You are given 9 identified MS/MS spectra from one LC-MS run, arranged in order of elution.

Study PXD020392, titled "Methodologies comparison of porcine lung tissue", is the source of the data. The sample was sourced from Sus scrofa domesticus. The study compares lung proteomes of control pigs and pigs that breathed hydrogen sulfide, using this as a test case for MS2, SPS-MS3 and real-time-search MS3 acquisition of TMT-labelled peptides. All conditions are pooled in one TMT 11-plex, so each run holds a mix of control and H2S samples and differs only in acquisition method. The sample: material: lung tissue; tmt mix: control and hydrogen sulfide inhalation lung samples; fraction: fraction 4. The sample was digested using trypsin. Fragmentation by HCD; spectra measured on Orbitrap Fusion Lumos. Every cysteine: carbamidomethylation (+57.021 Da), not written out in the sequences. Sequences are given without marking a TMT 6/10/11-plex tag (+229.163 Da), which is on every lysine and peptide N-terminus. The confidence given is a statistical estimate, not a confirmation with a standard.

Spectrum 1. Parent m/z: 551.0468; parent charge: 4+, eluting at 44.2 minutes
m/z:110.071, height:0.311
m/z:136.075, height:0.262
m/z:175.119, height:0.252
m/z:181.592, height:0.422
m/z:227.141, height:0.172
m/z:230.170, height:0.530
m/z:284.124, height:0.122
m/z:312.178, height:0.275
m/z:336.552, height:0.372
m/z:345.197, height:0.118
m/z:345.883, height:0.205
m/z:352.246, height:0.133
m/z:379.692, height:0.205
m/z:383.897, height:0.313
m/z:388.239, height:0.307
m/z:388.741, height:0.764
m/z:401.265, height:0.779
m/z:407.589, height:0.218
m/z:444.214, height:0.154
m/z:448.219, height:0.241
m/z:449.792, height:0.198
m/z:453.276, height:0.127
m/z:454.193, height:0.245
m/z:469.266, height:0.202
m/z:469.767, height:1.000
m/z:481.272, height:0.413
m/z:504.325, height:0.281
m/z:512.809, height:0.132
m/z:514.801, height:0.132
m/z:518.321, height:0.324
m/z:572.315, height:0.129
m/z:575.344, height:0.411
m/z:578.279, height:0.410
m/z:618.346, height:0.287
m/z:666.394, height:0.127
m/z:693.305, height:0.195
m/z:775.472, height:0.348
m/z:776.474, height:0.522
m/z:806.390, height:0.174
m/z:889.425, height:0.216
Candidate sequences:
1) DVKPHNVM[Oxidation]IDHEHR - very strong
Chemical formula: C89[13C]8H155N27[15N]2O27S
Explained intensity: 39%
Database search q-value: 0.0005
Protein: Casein kinase II subunit alpha (CSNK2A1, A0A5G2R4G4)
Position in protein: 156-169
Measured neutral mass: 2200.158 Da
Residues the ladder does not order: V2-K3, V7-M8, H11-E12
Fragment annotation:
m/z:110.071, height:0.311, ion:imm. H
m/z:136.075, height:0.262, ion:?
m/z:175.119, height:0.252, ion:y1+
m/z:181.592, height:0.422, ion:?
m/z:227.141, height:0.172, ion:?
m/z:230.170, height:0.530, ion:tag ion
m/z:284.124, height:0.122, ion:?
m/z:312.178, height:0.275, ion:y2+
m/z:336.552, height:0.372, ion:?
m/z:345.197, height:0.118, ion:b1+
m/z:345.883, height:0.205, ion:b5+++
m/z:352.246, height:0.133, ion:?
m/z:379.692, height:0.205, ion:?
m/z:383.897, height:0.313, ion:b6+++
m/z:388.239, height:0.307, ion:?
m/z:388.741, height:0.764, ion:?
m/z:401.265, height:0.779, ion:b3++
m/z:407.589, height:0.218, ion:?
m/z:444.214, height:0.154, ion:?
m/z:448.219, height:0.241, ion:?
m/z:449.792, height:0.198, ion:b4++
m/z:453.276, height:0.127, ion:?
m/z:454.193, height:0.245, ion:?
m/z:469.266, height:0.202, ion:?
m/z:469.767, height:1.000, ion:?
m/z:481.272, height:0.413, ion:?
m/z:504.325, height:0.281, ion:?
m/z:512.809, height:0.132, ion:?
m/z:514.801, height:0.132, ion:?
m/z:518.321, height:0.324, ion:b5++
m/z:572.315, height:0.129, ion:?
m/z:575.344, height:0.411, ion:b6++
m/z:578.279, height:0.410, ion:y4+
m/z:618.346, height:0.287, ion:?
m/z:666.394, height:0.127, ion:?
m/z:693.305, height:0.195, ion:y5+
m/z:775.472, height:0.348, ion:?
m/z:776.474, height:0.522, ion:?
m/z:806.390, height:0.174, ion:y6+
m/z:889.425, height:0.216, ion:y7-CH4SO+

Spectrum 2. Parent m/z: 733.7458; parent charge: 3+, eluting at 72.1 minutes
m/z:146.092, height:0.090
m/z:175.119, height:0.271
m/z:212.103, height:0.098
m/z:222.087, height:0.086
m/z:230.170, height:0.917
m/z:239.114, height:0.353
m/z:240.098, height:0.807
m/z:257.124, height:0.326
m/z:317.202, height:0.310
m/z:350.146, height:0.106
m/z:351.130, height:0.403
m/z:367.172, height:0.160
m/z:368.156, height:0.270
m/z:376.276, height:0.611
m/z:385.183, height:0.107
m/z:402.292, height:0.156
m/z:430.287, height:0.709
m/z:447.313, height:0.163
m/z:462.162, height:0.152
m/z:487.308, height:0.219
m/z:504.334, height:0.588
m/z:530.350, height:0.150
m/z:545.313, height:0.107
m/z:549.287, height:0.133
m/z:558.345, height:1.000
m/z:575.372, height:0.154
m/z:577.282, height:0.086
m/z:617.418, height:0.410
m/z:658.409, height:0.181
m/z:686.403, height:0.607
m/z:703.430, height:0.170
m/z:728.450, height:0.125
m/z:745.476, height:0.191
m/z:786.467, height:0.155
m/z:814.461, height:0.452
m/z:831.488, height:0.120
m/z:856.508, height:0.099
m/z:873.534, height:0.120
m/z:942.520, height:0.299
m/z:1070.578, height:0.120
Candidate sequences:
1) SLQQQQQQQQQLQK - very strong
Chemical formula: C87[13C]8H161N27[15N]2O30
Explained intensity: 68%
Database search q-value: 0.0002
Measured neutral mass: 2198.216 Da
Residues the ladder does not order: none
Fragment annotation:
m/z:146.092, height:0.090, ion:?
m/z:175.119, height:0.271, ion:?
m/z:212.103, height:0.098, ion:?
m/z:222.087, height:0.086, ion:?
m/z:230.170, height:0.917, ion:tag ion
m/z:239.114, height:0.353, ion:?
m/z:240.098, height:0.807, ion:?
m/z:257.124, height:0.326, ion:int(QQ)
m/z:317.202, height:0.310, ion:b1+
m/z:350.146, height:0.106, ion:?
m/z:351.130, height:0.403, ion:?
m/z:367.172, height:0.160, ion:?
m/z:368.156, height:0.270, ion:?
m/z:376.276, height:0.611, ion:y1+
m/z:385.183, height:0.107, ion:int(QQQ)
m/z:402.292, height:0.156, ion:a2+
m/z:430.287, height:0.709, ion:b2+
m/z:447.313, height:0.163, ion:?
m/z:462.162, height:0.152, ion:?
m/z:487.308, height:0.219, ion:y2-NH3+
m/z:504.334, height:0.588, ion:y2+
m/z:530.350, height:0.150, ion:a3+
m/z:545.313, height:0.107, ion:?
m/z:549.287, height:0.133, ion:?
m/z:558.345, height:1.000, ion:b3+
m/z:575.372, height:0.154, ion:?
m/z:577.282, height:0.086, ion:?
m/z:617.418, height:0.410, ion:y3+
m/z:658.409, height:0.181, ion:a4+
m/z:686.403, height:0.607, ion:b4+
m/z:703.430, height:0.170, ion:?
m/z:728.450, height:0.125, ion:y4-NH3+
m/z:745.476, height:0.191, ion:y4+
m/z:786.467, height:0.155, ion:a5+
m/z:814.461, height:0.452, ion:b5+
m/z:831.488, height:0.120, ion:?
m/z:856.508, height:0.099, ion:y5-NH3+
m/z:873.534, height:0.120, ion:y5+
m/z:942.520, height:0.299, ion:b6+
m/z:1070.578, height:0.120, ion:b7+

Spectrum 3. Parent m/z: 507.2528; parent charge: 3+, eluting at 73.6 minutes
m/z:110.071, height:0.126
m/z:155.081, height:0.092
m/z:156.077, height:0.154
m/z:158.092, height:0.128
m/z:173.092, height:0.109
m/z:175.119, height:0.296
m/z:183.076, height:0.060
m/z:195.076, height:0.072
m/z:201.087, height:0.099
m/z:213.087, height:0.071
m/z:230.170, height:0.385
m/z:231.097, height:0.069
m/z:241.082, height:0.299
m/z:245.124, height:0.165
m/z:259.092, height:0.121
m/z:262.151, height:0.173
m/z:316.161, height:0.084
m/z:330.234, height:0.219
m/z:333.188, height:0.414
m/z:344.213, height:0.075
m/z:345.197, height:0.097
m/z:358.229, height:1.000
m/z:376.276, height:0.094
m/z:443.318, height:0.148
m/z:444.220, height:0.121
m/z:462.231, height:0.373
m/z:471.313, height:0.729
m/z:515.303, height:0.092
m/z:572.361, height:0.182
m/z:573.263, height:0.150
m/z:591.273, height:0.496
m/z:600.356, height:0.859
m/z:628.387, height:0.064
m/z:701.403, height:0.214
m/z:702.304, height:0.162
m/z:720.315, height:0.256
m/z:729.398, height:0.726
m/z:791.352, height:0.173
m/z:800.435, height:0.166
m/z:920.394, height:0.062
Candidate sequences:
1) QLEEAEEEASR - very strong
Chemical formula: C59[13C]4H103N16[15N]O26
Explained intensity: 90%
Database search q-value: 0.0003
Measured neutral mass: 1518.737 Da
Residues the ladder does not order: none
Fragment annotation:
m/z:110.071, height:0.126, ion:?
m/z:155.081, height:0.092, ion:?
m/z:156.077, height:0.154, ion:?
m/z:158.092, height:0.128, ion:y1-NH3+
m/z:173.092, height:0.109, ion:int(EA-CO)
m/z:175.119, height:0.296, ion:y1+
m/z:183.076, height:0.060, ion:int(EA-H2O)
m/z:195.076, height:0.072, ion:?
m/z:201.087, height:0.099, ion:int(EA)
m/z:213.087, height:0.071, ion:?
m/z:230.170, height:0.385, ion:tag ion
m/z:231.097, height:0.069, ion:int(EE-CO)
m/z:241.082, height:0.299, ion:int(EE-H2O)
m/z:245.124, height:0.165, ion:y2-NH3+
m/z:259.092, height:0.121, ion:int(EE)
m/z:262.151, height:0.173, ion:y2+
m/z:316.161, height:0.084, ion:y3-NH3+
m/z:330.234, height:0.219, ion:a1+
m/z:333.188, height:0.414, ion:y3+
m/z:344.213, height:0.075, ion:?
m/z:345.197, height:0.097, ion:?
m/z:358.229, height:1.000, ion:b1+
m/z:376.276, height:0.094, ion:?
m/z:443.318, height:0.148, ion:a2+
m/z:444.220, height:0.121, ion:y4-H2O+
m/z:462.231, height:0.373, ion:y4+
m/z:471.313, height:0.729, ion:b2+
m/z:515.303, height:0.092, ion:?
m/z:572.361, height:0.182, ion:a3+
m/z:573.263, height:0.150, ion:y5-H2O+
m/z:591.273, height:0.496, ion:y5+
m/z:600.356, height:0.859, ion:b3+
m/z:628.387, height:0.064, ion:?
m/z:701.403, height:0.214, ion:a4+
m/z:702.304, height:0.162, ion:y6-H2O+
m/z:720.315, height:0.256, ion:y6+
m/z:729.398, height:0.726, ion:b4+
m/z:791.352, height:0.173, ion:y7+
m/z:800.435, height:0.166, ion:b5+
m/z:920.394, height:0.062, ion:y8+

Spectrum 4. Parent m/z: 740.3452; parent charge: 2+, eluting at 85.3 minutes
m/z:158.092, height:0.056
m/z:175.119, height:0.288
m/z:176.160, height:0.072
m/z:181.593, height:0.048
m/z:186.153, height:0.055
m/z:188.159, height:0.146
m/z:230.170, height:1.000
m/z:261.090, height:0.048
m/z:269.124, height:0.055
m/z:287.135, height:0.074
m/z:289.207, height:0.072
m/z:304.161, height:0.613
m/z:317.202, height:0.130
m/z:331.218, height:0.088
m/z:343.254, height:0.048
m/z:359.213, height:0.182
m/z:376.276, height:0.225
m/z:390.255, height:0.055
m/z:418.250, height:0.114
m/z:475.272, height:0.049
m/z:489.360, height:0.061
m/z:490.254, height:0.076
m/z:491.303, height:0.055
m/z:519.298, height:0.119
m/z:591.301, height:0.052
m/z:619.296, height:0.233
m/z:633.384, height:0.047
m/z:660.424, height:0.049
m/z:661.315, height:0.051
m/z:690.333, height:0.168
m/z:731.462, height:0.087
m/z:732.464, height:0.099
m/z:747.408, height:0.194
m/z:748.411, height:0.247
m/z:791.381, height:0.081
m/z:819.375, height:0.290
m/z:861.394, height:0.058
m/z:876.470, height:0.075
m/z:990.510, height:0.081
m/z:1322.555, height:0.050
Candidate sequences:
1) EMEAELEDER - very strong
Chemical formula: C57[13C]4H99N14[15N]O25S
Explained intensity: 59%
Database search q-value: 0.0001
Measured neutral mass: 1478.676 Da
Residues the ladder does not order: L6-D8
Fragment annotation:
m/z:158.092, height:0.056, ion:y1-NH3+
m/z:175.119, height:0.288, ion:y1+
m/z:176.160, height:0.072, ion:?
m/z:181.593, height:0.048, ion:?
m/z:186.153, height:0.055, ion:?
m/z:188.159, height:0.146, ion:?
m/z:230.170, height:1.000, ion:tag ion
m/z:261.090, height:0.048, ion:?
m/z:269.124, height:0.055, ion:?
m/z:287.135, height:0.074, ion:y2-NH3+
m/z:289.207, height:0.072, ion:?
m/z:304.161, height:0.613, ion:y2+
m/z:317.202, height:0.130, ion:?
m/z:331.218, height:0.088, ion:a1+
m/z:343.254, height:0.048, ion:?
m/z:359.213, height:0.182, ion:b1+
m/z:376.276, height:0.225, ion:?
m/z:390.255, height:0.055, ion:?
m/z:418.250, height:0.114, ion:?
m/z:475.272, height:0.049, ion:?
m/z:489.360, height:0.061, ion:?
m/z:490.254, height:0.076, ion:b2+
m/z:491.303, height:0.055, ion:?
m/z:519.298, height:0.119, ion:?
m/z:591.301, height:0.052, ion:a3+
m/z:619.296, height:0.233, ion:b3+
m/z:633.384, height:0.047, ion:?
m/z:660.424, height:0.049, ion:?
m/z:661.315, height:0.051, ion:y5+
m/z:690.333, height:0.168, ion:b4+
m/z:731.462, height:0.087, ion:?
m/z:732.464, height:0.099, ion:?
m/z:747.408, height:0.194, ion:?
m/z:748.411, height:0.247, ion:?
m/z:791.381, height:0.081, ion:a5+
m/z:819.375, height:0.290, ion:b5+
m/z:861.394, height:0.058, ion:y7+
m/z:876.470, height:0.075, ion:?
m/z:990.510, height:0.081, ion:?
m/z:1322.555, height:0.050, ion:?

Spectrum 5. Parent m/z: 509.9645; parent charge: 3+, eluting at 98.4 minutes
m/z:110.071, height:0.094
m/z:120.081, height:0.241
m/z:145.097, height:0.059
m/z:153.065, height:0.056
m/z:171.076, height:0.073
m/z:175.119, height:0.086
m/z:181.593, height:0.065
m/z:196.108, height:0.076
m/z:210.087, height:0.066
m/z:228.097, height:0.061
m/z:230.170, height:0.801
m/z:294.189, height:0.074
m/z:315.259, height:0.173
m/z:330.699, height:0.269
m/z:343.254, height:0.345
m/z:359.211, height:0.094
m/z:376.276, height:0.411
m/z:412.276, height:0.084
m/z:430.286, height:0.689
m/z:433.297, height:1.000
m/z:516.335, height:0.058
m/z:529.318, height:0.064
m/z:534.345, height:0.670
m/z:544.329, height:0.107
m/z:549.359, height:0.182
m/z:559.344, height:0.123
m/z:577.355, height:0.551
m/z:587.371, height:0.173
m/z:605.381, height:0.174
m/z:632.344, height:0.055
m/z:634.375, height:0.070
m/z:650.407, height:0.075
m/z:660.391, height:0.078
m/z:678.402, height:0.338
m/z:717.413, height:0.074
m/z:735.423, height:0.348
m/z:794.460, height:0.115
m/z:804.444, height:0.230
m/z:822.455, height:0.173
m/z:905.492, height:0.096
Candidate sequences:
1) ISFTGSTATGK - very strong
Chemical formula: C62[13C]8H116N14[15N]2O21
Explained intensity: 85%
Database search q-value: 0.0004
Measured neutral mass: 1526.872 Da
Residues the ladder does not order: none
Fragment annotation:
m/z:110.071, height:0.094, ion:?
m/z:120.081, height:0.241, ion:imm. F
m/z:145.097, height:0.059, ion:?
m/z:153.065, height:0.056, ion:?
m/z:171.076, height:0.073, ion:?
m/z:175.119, height:0.086, ion:?
m/z:181.593, height:0.065, ion:?
m/z:196.108, height:0.076, ion:?
m/z:210.087, height:0.066, ion:?
m/z:228.097, height:0.061, ion:?
m/z:230.170, height:0.801, ion:tag ion
m/z:294.189, height:0.074, ion:y4-H2O++
m/z:315.259, height:0.173, ion:a1+
m/z:330.699, height:0.269, ion:?
m/z:343.254, height:0.345, ion:b1+
m/z:359.211, height:0.094, ion:?
m/z:376.276, height:0.411, ion:y1+
m/z:412.276, height:0.084, ion:b2-H2O+
m/z:430.286, height:0.689, ion:b2+
m/z:433.297, height:1.000, ion:y2+
m/z:516.335, height:0.058, ion:y3-H2O+
m/z:529.318, height:0.064, ion:?
m/z:534.345, height:0.670, ion:y3+
m/z:544.329, height:0.107, ion:?
m/z:549.359, height:0.182, ion:a3+
m/z:559.344, height:0.123, ion:b3-H2O+
m/z:577.355, height:0.551, ion:b3+
m/z:587.371, height:0.173, ion:y4-H2O+
m/z:605.381, height:0.174, ion:y4+
m/z:632.344, height:0.055, ion:?
m/z:634.375, height:0.070, ion:?
m/z:650.407, height:0.075, ion:a4+
m/z:660.391, height:0.078, ion:b4-H2O+
m/z:678.402, height:0.338, ion:b4+
m/z:717.413, height:0.074, ion:b5-H2O+
m/z:735.423, height:0.348, ion:b5+
m/z:794.460, height:0.115, ion:a6+
m/z:804.444, height:0.230, ion:b6-H2O+
m/z:822.455, height:0.173, ion:b6+
m/z:905.492, height:0.096, ion:b7-H2O+

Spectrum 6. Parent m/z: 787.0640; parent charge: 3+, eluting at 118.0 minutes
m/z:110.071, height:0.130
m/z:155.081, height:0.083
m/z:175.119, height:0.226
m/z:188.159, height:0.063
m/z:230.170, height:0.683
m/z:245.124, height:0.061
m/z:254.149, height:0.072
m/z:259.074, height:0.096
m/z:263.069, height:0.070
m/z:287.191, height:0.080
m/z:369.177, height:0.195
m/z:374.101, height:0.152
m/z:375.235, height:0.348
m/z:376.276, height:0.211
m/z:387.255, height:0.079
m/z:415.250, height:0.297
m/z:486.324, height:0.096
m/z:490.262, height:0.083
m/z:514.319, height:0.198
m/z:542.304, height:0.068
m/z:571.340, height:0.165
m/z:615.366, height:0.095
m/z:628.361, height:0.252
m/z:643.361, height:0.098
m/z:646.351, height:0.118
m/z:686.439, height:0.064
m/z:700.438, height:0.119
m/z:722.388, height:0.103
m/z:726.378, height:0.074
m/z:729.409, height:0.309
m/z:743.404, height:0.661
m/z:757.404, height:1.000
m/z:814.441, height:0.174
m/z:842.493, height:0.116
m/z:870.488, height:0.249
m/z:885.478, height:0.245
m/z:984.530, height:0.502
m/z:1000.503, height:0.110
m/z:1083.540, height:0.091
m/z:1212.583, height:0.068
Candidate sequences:
1) GQVGGEINVEM[Oxidation]DAAPGVDLSR - very strong
Chemical formula: C95[13C]4H164N27[15N]O36S
Explained intensity: 85%
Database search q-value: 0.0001
Measured neutral mass: 2358.170 Da
Residues the ladder does not order: V9-M11, G16-V17, L19-S20
Fragment annotation:
m/z:110.071, height:0.130, ion:?
m/z:155.081, height:0.083, ion:int(PG)
m/z:175.119, height:0.226, ion:y1+
m/z:188.159, height:0.063, ion:?
m/z:230.170, height:0.683, ion:tag ion
m/z:245.124, height:0.061, ion:y2-NH3+
m/z:254.149, height:0.072, ion:int(PGV)
m/z:259.074, height:0.096, ion:?
m/z:263.069, height:0.070, ion:int(M[Oxidation]D)
m/z:287.191, height:0.080, ion:b1+
m/z:369.177, height:0.195, ion:int(PGVD)
m/z:374.101, height:0.152, ion:?
m/z:375.235, height:0.348, ion:y3+
m/z:376.276, height:0.211, ion:?
m/z:387.255, height:0.079, ion:a2+
m/z:415.250, height:0.297, ion:b2+
m/z:486.324, height:0.096, ion:a3+
m/z:490.262, height:0.083, ion:y4+
m/z:514.319, height:0.198, ion:b3+
m/z:542.304, height:0.068, ion:?
m/z:571.340, height:0.165, ion:b4+
m/z:615.366, height:0.095, ion:?
m/z:628.361, height:0.252, ion:b5+
m/z:643.361, height:0.098, ion:?
m/z:646.351, height:0.118, ion:y6+
m/z:686.439, height:0.064, ion:?
m/z:700.438, height:0.119, ion:?
m/z:722.388, height:0.103, ion:?
m/z:726.378, height:0.074, ion:y7-NH3+
m/z:729.409, height:0.309, ion:a6+
m/z:743.404, height:0.661, ion:y7+
m/z:757.404, height:1.000, ion:b6+
m/z:814.441, height:0.174, ion:y8+
m/z:842.493, height:0.116, ion:a7+
m/z:870.488, height:0.249, ion:b7+
m/z:885.478, height:0.245, ion:y9+
m/z:984.530, height:0.502, ion:b8+
m/z:1000.503, height:0.110, ion:y10+
m/z:1083.540, height:0.091, ion:y11-CH4SO+
m/z:1212.583, height:0.068, ion:y12-CH4SO+

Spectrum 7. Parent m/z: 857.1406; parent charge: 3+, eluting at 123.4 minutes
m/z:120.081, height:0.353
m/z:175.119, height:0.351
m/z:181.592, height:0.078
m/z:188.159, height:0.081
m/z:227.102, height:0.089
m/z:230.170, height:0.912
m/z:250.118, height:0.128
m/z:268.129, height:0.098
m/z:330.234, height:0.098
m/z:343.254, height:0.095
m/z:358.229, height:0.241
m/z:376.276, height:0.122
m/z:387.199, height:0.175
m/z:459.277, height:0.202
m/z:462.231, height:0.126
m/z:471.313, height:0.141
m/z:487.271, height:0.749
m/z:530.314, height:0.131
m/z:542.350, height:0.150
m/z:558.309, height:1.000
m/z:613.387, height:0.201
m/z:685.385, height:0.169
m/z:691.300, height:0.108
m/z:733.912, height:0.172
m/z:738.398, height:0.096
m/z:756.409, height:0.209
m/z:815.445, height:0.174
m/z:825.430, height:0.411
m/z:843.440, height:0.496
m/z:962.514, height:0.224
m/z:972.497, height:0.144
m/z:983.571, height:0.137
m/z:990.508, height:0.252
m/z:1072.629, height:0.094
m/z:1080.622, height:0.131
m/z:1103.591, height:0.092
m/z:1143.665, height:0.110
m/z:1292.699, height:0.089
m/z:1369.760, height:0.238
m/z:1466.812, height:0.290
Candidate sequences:
1) QEAPTSFLPPEASQLKPDR - very strong
Chemical formula: C109[13C]8H187N27[15N]2O35
Explained intensity: 82%
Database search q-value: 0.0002
Measured neutral mass: 2568.400 Da
Residues the ladder does not order: P4-T5, P10-E11, S13-K16, P17-D18
Fragment annotation:
m/z:120.081, height:0.353, ion:imm. F
m/z:175.119, height:0.351, ion:y1+
m/z:181.592, height:0.078, ion:?
m/z:188.159, height:0.081, ion:?
m/z:227.102, height:0.089, ion:int(PE)
m/z:230.170, height:0.912, ion:tag ion
m/z:250.118, height:0.128, ion:?
m/z:268.129, height:0.098, ion:?
m/z:330.234, height:0.098, ion:a1+
m/z:343.254, height:0.095, ion:?
m/z:358.229, height:0.241, ion:b1+
m/z:376.276, height:0.122, ion:?
m/z:387.199, height:0.175, ion:y3+
m/z:459.277, height:0.202, ion:a2+
m/z:462.231, height:0.126, ion:?
m/z:471.313, height:0.141, ion:?
m/z:487.271, height:0.749, ion:b2+
m/z:530.314, height:0.131, ion:a3+
m/z:542.350, height:0.150, ion:?
m/z:558.309, height:1.000, ion:b3+
m/z:613.387, height:0.201, ion:?
m/z:685.385, height:0.169, ion:y10++
m/z:691.300, height:0.108, ion:?
m/z:733.912, height:0.172, ion:y11++
m/z:738.398, height:0.096, ion:b5-H2O+
m/z:756.409, height:0.209, ion:b5+
m/z:815.445, height:0.174, ion:a6+
m/z:825.430, height:0.411, ion:b6-H2O+
m/z:843.440, height:0.496, ion:b6+
m/z:962.514, height:0.224, ion:a7+
m/z:972.497, height:0.144, ion:b7-H2O+
m/z:983.571, height:0.137, ion:?
m/z:990.508, height:0.252, ion:b7+
m/z:1072.629, height:0.094, ion:y7+
m/z:1080.622, height:0.131, ion:?
m/z:1103.591, height:0.092, ion:b8+
m/z:1143.665, height:0.110, ion:y8+
m/z:1292.699, height:0.089, ion:?
m/z:1369.760, height:0.238, ion:y10+
m/z:1466.812, height:0.290, ion:y11+

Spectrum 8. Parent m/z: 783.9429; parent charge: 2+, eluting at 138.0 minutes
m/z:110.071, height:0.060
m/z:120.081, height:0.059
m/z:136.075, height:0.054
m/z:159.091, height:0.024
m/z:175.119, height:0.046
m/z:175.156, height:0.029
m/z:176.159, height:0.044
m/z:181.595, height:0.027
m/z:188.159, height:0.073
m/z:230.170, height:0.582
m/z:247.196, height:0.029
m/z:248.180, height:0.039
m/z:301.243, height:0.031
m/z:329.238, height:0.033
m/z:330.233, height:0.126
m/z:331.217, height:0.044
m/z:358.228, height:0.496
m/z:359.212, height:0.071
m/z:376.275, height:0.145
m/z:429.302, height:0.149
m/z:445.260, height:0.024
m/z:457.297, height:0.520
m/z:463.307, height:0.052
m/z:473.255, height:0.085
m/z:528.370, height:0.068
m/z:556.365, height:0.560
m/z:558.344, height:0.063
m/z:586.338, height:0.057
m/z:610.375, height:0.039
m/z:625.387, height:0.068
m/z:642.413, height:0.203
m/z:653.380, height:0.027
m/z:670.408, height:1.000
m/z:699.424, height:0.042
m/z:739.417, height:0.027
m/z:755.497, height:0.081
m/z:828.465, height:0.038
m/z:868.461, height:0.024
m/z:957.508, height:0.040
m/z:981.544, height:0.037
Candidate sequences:
1) ENILEEFSK - very strong
Chemical formula: C65[13C]8H117N13[15N]2O22
Explained intensity: 27%
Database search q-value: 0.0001
Protein: Heterogeneous nuclear ribonucleoprotein R (HNRNPR, A0A0B8RTL5)
Position in protein: 159-167
Measured neutral mass: 1565.871 Da
Residues the ladder does not order: none
Fragment annotation:
m/z:110.071, height:0.060, ion:?
m/z:120.081, height:0.059, ion:imm. F
m/z:136.075, height:0.054, ion:?
m/z:159.091, height:0.024, ion:?
m/z:175.119, height:0.046, ion:?
m/z:175.156, height:0.029, ion:?
m/z:176.159, height:0.044, ion:?
m/z:181.595, height:0.027, ion:?
m/z:188.159, height:0.073, ion:?
m/z:230.170, height:0.582, ion:tag ion
m/z:247.196, height:0.029, ion:?
m/z:248.180, height:0.039, ion:?
m/z:301.243, height:0.031, ion:?
m/z:329.238, height:0.033, ion:?
m/z:330.233, height:0.126, ion:?
m/z:331.217, height:0.044, ion:a1+
m/z:358.228, height:0.496, ion:?
m/z:359.212, height:0.071, ion:b1+
m/z:376.275, height:0.145, ion:y1+
m/z:429.302, height:0.149, ion:?
m/z:445.260, height:0.024, ion:a2+
m/z:457.297, height:0.520, ion:?
m/z:463.307, height:0.052, ion:y2+
m/z:473.255, height:0.085, ion:b2+
m/z:528.370, height:0.068, ion:?
m/z:556.365, height:0.560, ion:?
m/z:558.344, height:0.063, ion:a3+
m/z:586.338, height:0.057, ion:b3+
m/z:610.375, height:0.039, ion:y3+
m/z:625.387, height:0.068, ion:?
m/z:642.413, height:0.203, ion:?
m/z:653.380, height:0.027, ion:?
m/z:670.408, height:1.000, ion:?
m/z:699.424, height:0.042, ion:b4+
m/z:739.417, height:0.027, ion:y4+
m/z:755.497, height:0.081, ion:?
m/z:828.465, height:0.038, ion:b5+
m/z:868.461, height:0.024, ion:y5+
m/z:957.508, height:0.040, ion:b6+
m/z:981.544, height:0.037, ion:y6+

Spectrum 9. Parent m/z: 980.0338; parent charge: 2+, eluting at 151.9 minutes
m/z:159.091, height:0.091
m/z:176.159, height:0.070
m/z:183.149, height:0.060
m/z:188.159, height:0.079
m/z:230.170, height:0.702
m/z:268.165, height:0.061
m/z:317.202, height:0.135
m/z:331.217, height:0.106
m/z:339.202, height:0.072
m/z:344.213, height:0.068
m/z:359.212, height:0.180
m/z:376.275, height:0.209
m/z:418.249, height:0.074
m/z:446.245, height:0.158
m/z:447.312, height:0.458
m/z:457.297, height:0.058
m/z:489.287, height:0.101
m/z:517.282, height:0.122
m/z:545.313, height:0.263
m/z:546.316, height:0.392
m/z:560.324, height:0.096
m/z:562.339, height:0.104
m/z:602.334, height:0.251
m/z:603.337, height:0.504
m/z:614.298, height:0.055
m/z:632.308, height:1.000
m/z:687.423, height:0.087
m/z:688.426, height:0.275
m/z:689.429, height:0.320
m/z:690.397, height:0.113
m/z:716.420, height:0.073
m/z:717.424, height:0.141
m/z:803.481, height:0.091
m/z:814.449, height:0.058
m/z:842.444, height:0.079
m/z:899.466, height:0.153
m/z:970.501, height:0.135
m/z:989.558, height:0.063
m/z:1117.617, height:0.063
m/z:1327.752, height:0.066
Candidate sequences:
1) ESADPLGAWLQDAK - very strong
Chemical formula: C82[13C]8H141N19[15N]2O27
Explained intensity: 64%
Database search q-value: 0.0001
Measured neutral mass: 1958.053 Da
Residues the ladder does not order: P5-L6
Fragment annotation:
m/z:159.091, height:0.091, ion:imm. W
m/z:176.159, height:0.070, ion:?
m/z:183.149, height:0.060, ion:?
m/z:188.159, height:0.079, ion:?
m/z:230.170, height:0.702, ion:tag ion
m/z:268.165, height:0.061, ion:int(PLG)
m/z:317.202, height:0.135, ion:?
m/z:331.217, height:0.106, ion:a1+
m/z:339.202, height:0.072, ion:int(PLGA)
m/z:344.213, height:0.068, ion:?
m/z:359.212, height:0.180, ion:b1+
m/z:376.275, height:0.209, ion:y1+
m/z:418.249, height:0.074, ion:a2+
m/z:446.245, height:0.158, ion:b2+
m/z:447.312, height:0.458, ion:y2+
m/z:457.297, height:0.058, ion:?
m/z:489.287, height:0.101, ion:a3+
m/z:517.282, height:0.122, ion:b3+
m/z:545.313, height:0.263, ion:y3-NH3+
m/z:546.316, height:0.392, ion:?
m/z:560.324, height:0.096, ion:?
m/z:562.339, height:0.104, ion:y3+
m/z:602.334, height:0.251, ion:?
m/z:603.337, height:0.504, ion:?
m/z:614.298, height:0.055, ion:b4-H2O+
m/z:632.308, height:1.000, ion:b4+
m/z:687.423, height:0.087, ion:?
m/z:688.426, height:0.275, ion:?
m/z:689.429, height:0.320, ion:?
m/z:690.397, height:0.113, ion:y4+
m/z:716.420, height:0.073, ion:?
m/z:717.424, height:0.141, ion:?
m/z:803.481, height:0.091, ion:y5+
m/z:814.449, height:0.058, ion:a6+
m/z:842.444, height:0.079, ion:b6+
m/z:899.466, height:0.153, ion:b7+
m/z:970.501, height:0.135, ion:b8+
m/z:989.558, height:0.063, ion:y6+
m/z:1117.617, height:0.063, ion:y8+
m/z:1327.752, height:0.066, ion:y10+